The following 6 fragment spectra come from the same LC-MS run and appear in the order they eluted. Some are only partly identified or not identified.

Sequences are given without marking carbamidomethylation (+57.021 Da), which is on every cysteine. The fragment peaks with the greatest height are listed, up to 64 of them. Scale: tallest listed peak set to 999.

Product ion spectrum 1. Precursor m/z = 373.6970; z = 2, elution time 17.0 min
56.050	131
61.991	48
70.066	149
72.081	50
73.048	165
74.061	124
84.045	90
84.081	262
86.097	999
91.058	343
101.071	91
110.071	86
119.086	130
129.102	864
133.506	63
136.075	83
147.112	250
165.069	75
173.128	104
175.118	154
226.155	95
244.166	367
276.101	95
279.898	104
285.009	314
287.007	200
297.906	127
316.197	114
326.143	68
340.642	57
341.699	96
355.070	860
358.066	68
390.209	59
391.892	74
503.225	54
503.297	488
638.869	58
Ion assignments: no ion series assigned
Rank 1: no peptide assigned

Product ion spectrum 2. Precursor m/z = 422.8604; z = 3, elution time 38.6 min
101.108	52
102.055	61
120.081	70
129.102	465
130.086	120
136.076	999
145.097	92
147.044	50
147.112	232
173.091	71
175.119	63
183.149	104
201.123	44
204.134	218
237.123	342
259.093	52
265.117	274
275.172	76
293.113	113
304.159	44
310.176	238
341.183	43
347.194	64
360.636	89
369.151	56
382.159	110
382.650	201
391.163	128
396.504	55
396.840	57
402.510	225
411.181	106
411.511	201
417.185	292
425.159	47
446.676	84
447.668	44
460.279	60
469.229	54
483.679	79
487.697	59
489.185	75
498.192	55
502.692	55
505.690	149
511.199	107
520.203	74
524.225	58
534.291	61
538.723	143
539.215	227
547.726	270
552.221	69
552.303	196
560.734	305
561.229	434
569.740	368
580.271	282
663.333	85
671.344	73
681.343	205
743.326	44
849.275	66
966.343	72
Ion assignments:
  101.108 immonium K
  102.055 immonium E
  129.102 y1-H2O
  130.086 y1-NH3
  147.112 y1
  201.123 y2-NH3
  347.194 y3
  417.185 p-NH3^3
  460.279 y4
Rank 1: NSM[Oxidation]QDQSLEAK
Estimated probability: 55%
Close rivals: none close

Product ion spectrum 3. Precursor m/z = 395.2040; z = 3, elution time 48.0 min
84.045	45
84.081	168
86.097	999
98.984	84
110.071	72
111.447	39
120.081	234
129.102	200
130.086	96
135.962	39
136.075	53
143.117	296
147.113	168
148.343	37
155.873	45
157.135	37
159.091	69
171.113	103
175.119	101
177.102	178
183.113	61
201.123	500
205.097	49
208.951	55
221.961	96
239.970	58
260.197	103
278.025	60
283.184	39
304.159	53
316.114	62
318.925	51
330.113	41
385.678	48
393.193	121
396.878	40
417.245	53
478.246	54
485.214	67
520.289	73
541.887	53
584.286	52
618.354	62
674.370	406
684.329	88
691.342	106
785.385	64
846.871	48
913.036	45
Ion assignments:
  84.045 immonium E-H2O
  84.081 immonium K-NH3
  86.097 immonium L/I
  110.071 immonium H
  129.102 y1-H2O
  130.086 y1-NH3
  147.113 y1
  201.123 a2
  393.193 y7^2
  478.246 y9^2
  684.329 y6
  785.385 y7
Rank 1: DLGLTGHDVEK
Estimated probability: 70%
Close rivals: none close

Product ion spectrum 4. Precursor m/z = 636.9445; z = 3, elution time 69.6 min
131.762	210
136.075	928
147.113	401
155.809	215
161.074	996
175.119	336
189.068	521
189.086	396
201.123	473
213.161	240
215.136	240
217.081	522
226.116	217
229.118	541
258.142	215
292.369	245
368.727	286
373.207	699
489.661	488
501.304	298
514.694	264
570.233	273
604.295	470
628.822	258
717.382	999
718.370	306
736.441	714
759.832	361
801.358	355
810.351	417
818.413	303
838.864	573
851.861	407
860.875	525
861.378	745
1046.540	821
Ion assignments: no ion series assigned
Rank 1: none found

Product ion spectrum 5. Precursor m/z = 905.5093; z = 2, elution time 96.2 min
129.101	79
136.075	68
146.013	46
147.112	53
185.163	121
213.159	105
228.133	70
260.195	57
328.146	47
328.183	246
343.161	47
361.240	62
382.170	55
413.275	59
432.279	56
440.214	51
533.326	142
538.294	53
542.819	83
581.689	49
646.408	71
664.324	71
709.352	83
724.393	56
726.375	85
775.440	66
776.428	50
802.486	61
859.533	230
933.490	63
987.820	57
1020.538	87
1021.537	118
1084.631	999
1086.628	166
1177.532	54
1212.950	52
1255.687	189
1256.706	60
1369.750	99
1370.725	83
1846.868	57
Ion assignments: no ion series assigned
Rank 1: no peptide assigned

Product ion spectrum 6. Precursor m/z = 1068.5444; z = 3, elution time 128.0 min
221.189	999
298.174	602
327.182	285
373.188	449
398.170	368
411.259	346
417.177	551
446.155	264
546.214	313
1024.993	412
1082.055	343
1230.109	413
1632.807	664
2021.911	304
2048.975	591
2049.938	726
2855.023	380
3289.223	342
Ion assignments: no ion series assigned
Rank 1: not identified

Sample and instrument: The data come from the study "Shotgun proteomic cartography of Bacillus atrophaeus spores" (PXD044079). Species: Bacillus atrophaeus ATCC 9372. Conditions of this sample: strain: ATCC 9372; material: spores; extract: SDS-PAGE single band, trypsin digest. Proteins were cut into peptides with trypsin. Source instrument: Q Exactive HF.